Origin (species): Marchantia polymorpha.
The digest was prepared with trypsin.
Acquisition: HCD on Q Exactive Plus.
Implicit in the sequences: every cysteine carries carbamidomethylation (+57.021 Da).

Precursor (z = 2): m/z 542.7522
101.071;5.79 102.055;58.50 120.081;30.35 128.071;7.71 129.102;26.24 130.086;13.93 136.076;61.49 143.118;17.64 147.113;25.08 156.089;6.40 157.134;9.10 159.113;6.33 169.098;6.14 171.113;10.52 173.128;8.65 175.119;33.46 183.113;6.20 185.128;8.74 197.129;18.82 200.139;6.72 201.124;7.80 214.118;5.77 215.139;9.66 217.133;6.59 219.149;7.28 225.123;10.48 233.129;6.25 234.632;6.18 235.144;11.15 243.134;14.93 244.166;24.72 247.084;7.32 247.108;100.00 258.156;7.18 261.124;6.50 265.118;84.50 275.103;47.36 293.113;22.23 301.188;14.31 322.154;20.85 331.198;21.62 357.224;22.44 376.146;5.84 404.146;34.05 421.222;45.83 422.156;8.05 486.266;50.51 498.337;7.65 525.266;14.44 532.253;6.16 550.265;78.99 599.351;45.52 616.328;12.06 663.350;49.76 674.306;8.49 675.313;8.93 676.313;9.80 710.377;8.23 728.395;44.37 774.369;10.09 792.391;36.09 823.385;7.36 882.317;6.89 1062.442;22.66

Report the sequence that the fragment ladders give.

Precursor record: m/z 542.7522 | charge 2+ | neutral mass 1083.490 Da.

The y ions, taken from the C-terminus, build up from water plus a proton (19.018):
y1 175.119: +156.101 = R
y2 322.154: +147.035 = M(+15.99)
y3 421.222: +99.068 = V
y4 550.265: +129.043 = E
y5 663.350: +113.085 = L/I
y6 792.391: +129.041 = E
Subtracting the last y ion from MH+: 292.11 = a gap that fits E + Y (order open)

b ions read from the N-terminal end; the starting point is a proton (1.007):
b2 293.113: +292.106 = a gap that fits E + Y (order open)
b3 422.156: +129.043 = E

From these steps alone: [292.106 Da]ELEVM[+15.9949]R. L stands for leucine or isoleucine, which have the same mass.

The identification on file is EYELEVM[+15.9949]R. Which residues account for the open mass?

The gap of 292.106 is EY, calculated 292.106.
The whole peptide comes to 1083.491 Da, against 1083.490 measured.

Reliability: 0.99
Assigned peaks: 102.055 (a1); 136.076 (imm Y); 175.119 (y1); 215.139 (EL-CO internal); 225.123 (EL-H2O internal); 243.134 (EL internal); 258.156 (y2-CH4SO); 265.118 (a2); 275.103 (b2-H2O); 293.113 (b2); 322.154 (y2); 357.224 (y3-CH4SO); 404.146 (b3-H2O); 421.222 (y3); 422.156 (b3); 486.266 (y4-CH4SO); 532.253 (y4-H2O); 550.265 (y4); 599.351 (y5-CH4SO); 663.350 (y5); 728.395 (y6-CH4SO); 792.391 (y6)